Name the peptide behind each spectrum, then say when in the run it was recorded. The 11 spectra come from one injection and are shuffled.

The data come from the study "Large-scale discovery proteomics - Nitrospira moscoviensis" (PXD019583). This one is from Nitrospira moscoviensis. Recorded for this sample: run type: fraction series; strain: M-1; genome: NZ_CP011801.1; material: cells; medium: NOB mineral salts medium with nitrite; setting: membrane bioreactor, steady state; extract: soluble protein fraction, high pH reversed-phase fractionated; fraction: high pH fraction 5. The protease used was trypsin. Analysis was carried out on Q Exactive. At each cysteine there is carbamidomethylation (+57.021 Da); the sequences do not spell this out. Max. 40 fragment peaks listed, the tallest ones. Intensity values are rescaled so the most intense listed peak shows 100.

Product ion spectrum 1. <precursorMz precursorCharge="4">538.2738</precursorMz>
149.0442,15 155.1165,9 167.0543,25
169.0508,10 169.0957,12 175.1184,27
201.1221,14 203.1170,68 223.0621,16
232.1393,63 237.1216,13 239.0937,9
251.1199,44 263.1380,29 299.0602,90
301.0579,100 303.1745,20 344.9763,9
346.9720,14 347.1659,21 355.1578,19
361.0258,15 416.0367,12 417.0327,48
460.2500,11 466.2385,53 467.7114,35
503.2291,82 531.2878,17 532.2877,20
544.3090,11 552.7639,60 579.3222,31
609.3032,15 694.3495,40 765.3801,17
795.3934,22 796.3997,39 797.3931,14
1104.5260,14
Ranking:
1) TCHVAVHEAVLPAADLYQR (0.99)
Fragment matches:
b9^2	503.23
b10^2	552.76
y3	466.24
y5	694.35
b8^2	467.71
y4	579.32
y1	175.12
y2	303.17
internal PAAD	355.16
y6	765.38
b11^2	609.30
b10	1104.53
Elution time: 49.6 minutes

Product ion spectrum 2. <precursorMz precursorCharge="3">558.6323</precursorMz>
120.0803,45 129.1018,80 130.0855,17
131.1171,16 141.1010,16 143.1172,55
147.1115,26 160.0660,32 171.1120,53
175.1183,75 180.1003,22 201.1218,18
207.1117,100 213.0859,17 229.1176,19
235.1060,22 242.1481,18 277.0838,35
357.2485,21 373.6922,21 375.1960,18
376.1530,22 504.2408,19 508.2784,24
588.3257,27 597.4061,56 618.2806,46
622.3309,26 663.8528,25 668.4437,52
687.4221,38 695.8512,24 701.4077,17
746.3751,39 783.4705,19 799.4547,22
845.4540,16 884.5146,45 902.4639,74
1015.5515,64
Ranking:
1) LGLM(+15.99)EVLGVKNEAER (0.99)
Fragment matches:
y1	175.12
y8	902.46
y9	1015.55
a2	143.12
b2	171.11
y5	618.28
y6	746.38
internal M(+15.99)E	277.08
y11^2	622.33
y12-CH4SO^2	663.85
y12^2	695.85
y9^2	508.28
internal M(+15.99)EV	376.15
y6^2	373.69
y4	504.24
internal EV	229.12
internal EV-CO	201.12
y3	375.20
y7	845.45
Elution time: 57.0 minutes

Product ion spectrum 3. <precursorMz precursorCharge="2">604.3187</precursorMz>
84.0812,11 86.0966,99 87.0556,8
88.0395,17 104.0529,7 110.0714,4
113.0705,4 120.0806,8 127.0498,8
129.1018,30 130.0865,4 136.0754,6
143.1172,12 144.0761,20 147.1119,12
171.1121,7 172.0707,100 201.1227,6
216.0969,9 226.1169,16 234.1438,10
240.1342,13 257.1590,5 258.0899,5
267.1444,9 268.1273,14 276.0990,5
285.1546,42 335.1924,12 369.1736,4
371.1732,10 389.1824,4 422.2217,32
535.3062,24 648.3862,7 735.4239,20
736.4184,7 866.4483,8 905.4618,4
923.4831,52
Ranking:
1) NGIGMSILSTSK (0.99)
Fragment matches:
b2	172.07
imm(L/I)	86.10
y9	923.48
b3	285.15
y4	422.22
y1-H2O	129.10
y5	535.31
y7	735.42
a2	144.08
b3-NH3	268.13
y3	335.19
y1	147.11
internal GI-CO	143.12
imm(K-NH3)	84.08
y2	234.14
b3-H2O	267.14
a1	87.06
imm(M)	104.05
y6	648.39
internal GI	171.11
internal SI	201.12
internal GMS-H2O	258.09
internal GMS	276.10
a3	257.16
y1-NH3	130.09
internal IGMS	389.18
Elution time: 53.0 minutes

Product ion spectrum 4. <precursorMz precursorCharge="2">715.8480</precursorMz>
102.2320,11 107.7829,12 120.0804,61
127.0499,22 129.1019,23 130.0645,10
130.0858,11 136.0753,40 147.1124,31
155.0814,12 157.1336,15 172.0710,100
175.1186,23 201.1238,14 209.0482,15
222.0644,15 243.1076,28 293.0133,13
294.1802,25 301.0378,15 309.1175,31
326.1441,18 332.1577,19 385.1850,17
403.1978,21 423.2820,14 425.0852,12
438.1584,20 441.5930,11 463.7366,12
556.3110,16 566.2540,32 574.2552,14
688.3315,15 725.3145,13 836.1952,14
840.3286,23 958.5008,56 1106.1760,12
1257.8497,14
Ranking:
1) GNATEPFSAYVFK (0.99)
Fragment matches:
b2	172.07
imm(F)	120.08
y8	958.50
imm(Y)	136.08
y1	147.11
b3	243.11
y2	294.18
y1-H2O	129.10
internal PFSA	403.20
internal PFS	332.16
b4-H2O	326.14
y4	556.31
y1-NH3	130.09
Elution time: 69.7 minutes

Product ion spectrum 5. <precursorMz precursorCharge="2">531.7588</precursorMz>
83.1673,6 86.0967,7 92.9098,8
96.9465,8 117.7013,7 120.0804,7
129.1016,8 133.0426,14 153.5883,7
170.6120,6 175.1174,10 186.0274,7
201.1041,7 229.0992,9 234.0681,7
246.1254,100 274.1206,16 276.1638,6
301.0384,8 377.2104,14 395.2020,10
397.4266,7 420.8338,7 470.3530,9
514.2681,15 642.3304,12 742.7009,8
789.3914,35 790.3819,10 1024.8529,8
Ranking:
1) CIFQHTTR (0.99)
Fragment matches:
a2	246.13
y6	789.39
b2	274.12
y4	514.27
a1	133.04
y3	377.21
y5	642.33
y6^2	395.20
y1	175.12
imm(F)	120.08
imm(L/I)	86.10
y2	276.16
Elution time: 16.2 minutes

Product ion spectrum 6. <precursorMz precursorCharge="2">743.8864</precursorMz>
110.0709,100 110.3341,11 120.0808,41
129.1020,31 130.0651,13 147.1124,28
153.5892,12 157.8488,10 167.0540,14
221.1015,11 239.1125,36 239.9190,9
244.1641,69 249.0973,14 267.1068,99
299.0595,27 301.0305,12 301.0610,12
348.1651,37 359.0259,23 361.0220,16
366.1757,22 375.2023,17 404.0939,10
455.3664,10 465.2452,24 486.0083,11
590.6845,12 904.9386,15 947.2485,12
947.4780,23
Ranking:
1) HEVVAQTVTFMPK (0.99)
Fragment matches:
imm(H)	110.07
b2	267.11
y2	244.16
imm(F)	120.08
b3-H2O	348.17
a2	239.11
y1-H2O	129.10
y1	147.11
b4	465.25
b9-H2O	947.48
b3	366.18
y3	375.20
b2-H2O	249.10
Elution time: 45.1 minutes

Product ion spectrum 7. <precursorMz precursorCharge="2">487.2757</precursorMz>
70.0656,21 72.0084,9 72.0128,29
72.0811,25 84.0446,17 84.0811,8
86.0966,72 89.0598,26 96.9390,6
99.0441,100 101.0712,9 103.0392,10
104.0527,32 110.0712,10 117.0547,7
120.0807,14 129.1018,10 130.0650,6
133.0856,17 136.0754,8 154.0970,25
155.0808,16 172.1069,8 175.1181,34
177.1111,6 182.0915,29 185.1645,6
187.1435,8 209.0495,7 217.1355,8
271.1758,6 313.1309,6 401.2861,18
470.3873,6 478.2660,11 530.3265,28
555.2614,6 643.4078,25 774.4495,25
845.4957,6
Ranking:
1) QAMLELIR (0.99)
Fragment matches:
imm(L/I)	86.10
y1	175.12
imm(M)	104.05
b2-H2O	182.09
y4	530.33
y5	643.41
y6	774.45
y3	401.29
imm(E-H2O)	84.04
parent-H2O^2	478.27
a1	101.07
a2	172.11
b5-H2O	555.26
b3-H2O	313.13
y7	845.50
y2-NH3	271.18
Elution time: 54.6 minutes

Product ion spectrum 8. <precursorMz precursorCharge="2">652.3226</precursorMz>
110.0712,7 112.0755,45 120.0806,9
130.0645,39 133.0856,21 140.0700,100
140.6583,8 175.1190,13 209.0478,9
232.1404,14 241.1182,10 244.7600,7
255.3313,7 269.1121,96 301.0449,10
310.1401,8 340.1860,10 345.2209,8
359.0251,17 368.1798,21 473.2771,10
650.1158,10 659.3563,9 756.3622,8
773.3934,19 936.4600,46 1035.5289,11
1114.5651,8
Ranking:
1) (+42.01)-PEVYNWQLGR (0.99)
Fragment matches:
b1	140.07
b2	269.11
y7	936.46
a1	112.08
b3	368.18
y6	773.39
y2	232.14
y1	175.12
y8	1035.53
a2	241.12
y4	473.28
a3	340.19
y5	659.36
y3	345.22
y6-NH3	756.36
Elution time: 85.3 minutes

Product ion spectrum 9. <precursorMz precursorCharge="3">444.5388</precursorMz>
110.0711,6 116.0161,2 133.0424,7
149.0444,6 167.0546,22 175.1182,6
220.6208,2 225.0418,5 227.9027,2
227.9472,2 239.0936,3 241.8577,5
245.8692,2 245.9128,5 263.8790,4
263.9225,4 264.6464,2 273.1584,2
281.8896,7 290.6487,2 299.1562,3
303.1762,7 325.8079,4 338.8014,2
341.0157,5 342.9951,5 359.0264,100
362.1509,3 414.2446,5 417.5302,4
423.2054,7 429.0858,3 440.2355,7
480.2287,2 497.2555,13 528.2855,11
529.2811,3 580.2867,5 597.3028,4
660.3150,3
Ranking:
1) RISGNCM(+15.99)GHQR (0.99)
Fragment matches:
y4	497.26
b5	528.29
y2	303.18
imm(C(cam))	133.04
y3	440.24
y3-NH3	423.21
imm(H)	110.07
y1	175.12
b4	414.24
y3^2	220.62
y4-NH3	480.23
b5^2	264.65
Elution time: 3.5 minutes

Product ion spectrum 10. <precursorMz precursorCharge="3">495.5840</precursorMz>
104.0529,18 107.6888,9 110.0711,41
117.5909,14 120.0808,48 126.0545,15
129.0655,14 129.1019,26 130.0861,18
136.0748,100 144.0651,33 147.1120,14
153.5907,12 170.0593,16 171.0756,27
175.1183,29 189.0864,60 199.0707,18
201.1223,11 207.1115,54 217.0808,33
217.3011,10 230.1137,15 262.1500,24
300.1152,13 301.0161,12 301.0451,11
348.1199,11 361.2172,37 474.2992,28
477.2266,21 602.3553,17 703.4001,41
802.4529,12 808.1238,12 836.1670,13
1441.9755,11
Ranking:
1) AYTSEMVTQLVSR (0.99)
Fragment matches:
imm(Y)	136.07
a2	207.11
y6	703.40
y3	361.22
y1	175.12
y4	474.30
y2	262.15
imm(M)	104.05
y5	602.36
internal SEM	348.12
Elution time: 65.1 minutes

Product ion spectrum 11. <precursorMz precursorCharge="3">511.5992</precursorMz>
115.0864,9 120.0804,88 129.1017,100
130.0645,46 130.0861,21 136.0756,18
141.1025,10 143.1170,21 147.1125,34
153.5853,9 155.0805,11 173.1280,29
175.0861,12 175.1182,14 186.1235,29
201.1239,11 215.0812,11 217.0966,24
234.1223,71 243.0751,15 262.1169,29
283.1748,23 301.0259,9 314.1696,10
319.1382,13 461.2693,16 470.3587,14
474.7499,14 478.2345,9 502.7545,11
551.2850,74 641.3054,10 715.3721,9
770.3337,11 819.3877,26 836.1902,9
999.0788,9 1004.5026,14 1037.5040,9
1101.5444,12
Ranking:
1) NFGLPGKGWDEGKK (0.99)
Fragment matches:
y1-H2O	129.10
imm(F)	120.08
y10^2	551.29
a2	234.12
y1	147.11
internal GK	186.12
b2	262.12
y7	819.39
internal PGK	283.17
y1-NH3	130.09
y4	461.27
y9	1004.50
b3	319.14
y10	1101.54
y9^2	502.75
internal PG	155.08
Elution time: 39.4 minutes